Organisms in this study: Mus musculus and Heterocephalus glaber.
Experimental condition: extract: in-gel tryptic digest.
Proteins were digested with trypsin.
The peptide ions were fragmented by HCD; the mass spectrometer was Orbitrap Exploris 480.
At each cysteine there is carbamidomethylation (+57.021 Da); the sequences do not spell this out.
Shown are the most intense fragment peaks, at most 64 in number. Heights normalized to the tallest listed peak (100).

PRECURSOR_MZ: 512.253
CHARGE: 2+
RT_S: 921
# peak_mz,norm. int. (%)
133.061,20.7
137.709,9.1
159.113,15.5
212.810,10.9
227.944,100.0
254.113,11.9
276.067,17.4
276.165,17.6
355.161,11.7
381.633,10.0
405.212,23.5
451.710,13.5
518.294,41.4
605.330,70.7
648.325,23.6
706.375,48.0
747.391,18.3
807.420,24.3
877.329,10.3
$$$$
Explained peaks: 276.165 y2 +TR, 405.212 y3 +E, 518.294 y4 +L, 605.330 y5 +S, 706.375 y6 +T, 807.420 y7 +T
Peptide candidates:
- ESTTSLETR: confident, 99%
PTMs: none | Calculated mass: 1022.4880 Da | Explained intensity: 45% | Bond coverage: 6 of 8